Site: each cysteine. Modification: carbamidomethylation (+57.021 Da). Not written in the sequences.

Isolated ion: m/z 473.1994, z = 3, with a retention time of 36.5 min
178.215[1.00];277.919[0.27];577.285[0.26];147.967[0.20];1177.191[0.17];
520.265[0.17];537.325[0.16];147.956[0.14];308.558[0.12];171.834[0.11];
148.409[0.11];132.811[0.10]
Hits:
* TCEESSFCK[+114.0429]R: 60%
Observed mass: 1416.576 Da
Peaks accounted for: 577.285 (y3+)

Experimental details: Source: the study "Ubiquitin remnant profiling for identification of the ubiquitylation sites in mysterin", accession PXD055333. The origin of the sample is Homo sapiens. The sample: strain: HEK293T; material: cells; extract: K-ε-GG ubiquitin remnant peptide enrichment. The digesting enzyme was trypsin. Fragmentation by HCD; spectra measured on Orbitrap Fusion Lumos.